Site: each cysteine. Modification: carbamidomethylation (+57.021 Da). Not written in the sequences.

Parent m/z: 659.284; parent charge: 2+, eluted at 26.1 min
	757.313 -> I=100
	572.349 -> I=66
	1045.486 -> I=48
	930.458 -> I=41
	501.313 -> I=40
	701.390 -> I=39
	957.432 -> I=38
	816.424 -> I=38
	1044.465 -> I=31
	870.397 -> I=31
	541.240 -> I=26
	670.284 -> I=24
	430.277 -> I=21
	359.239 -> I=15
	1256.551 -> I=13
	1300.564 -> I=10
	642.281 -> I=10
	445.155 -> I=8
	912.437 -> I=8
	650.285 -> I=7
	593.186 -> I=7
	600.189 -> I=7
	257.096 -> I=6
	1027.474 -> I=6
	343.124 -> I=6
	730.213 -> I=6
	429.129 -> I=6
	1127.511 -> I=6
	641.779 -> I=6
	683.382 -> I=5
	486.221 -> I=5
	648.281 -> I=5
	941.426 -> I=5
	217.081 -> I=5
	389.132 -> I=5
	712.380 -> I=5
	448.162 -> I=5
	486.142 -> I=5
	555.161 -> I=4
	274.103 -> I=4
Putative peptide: GSESSLSECSFK [99%]
Share of listed intensity explained: 38%; Backbone bonds with an ion: 6 of 11; Order taken from the database: G1-E3, C9-K12
Fragment annotation:
	757.313 -> I=100 [y6]
	572.349 -> I=66 [?]
	1045.486 -> I=48 [?]
	930.458 -> I=41 [?]
	501.313 -> I=40 [?]
	701.390 -> I=39 [?]
	957.432 -> I=38 [y8]
	816.424 -> I=38 [?]
	1044.465 -> I=31 [y9]
	870.397 -> I=31 [y7]
	541.240 -> I=26 [y4]
	670.284 -> I=24 [y5]
	430.277 -> I=21 [?]
	359.239 -> I=15 [?]
	1256.551 -> I=13 [?]
	1300.564 -> I=10 [?]
	642.281 -> I=10 [?]
	445.155 -> I=8 [?]
	912.437 -> I=8 [?]
	650.285 -> I=7 [parent-H2O 2+]
	593.186 -> I=7 [?]
	600.189 -> I=7 [?]
	257.096 -> I=6 [?]
	1027.474 -> I=6 [?]
	343.124 -> I=6 [b4-H2O]
	730.213 -> I=6 [?]
	429.129 -> I=6 [?]
	1127.511 -> I=6 [?]
	641.779 -> I=6 [?]
	683.382 -> I=5 [?]
	486.221 -> I=5 [?]
	648.281 -> I=5 [b7]
	941.426 -> I=5 [?]
	217.081 -> I=5 [?]
	389.132 -> I=5 [?]
	712.380 -> I=5 [?]
	448.162 -> I=5 [b5]
	486.142 -> I=5 [?]
	555.161 -> I=4 [?]
	274.103 -> I=4 [b3]
Likely also present: DGTDNDEAAAALR/2 at m/z 659.80, with 359.239 y3 | 389.132 b4 | 430.277 y4 | 501.313 y5 | 572.349 y6 | 701.390 y7 | 930.458 y9 | 1045.486 y10

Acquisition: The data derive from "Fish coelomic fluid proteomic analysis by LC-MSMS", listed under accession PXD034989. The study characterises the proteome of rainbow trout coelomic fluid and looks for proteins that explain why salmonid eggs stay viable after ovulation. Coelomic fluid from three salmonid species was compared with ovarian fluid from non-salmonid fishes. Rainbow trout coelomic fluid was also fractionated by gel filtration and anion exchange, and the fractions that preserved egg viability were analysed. Proteolysis was carried out with trypsin. Acquired on timsTOF Pro.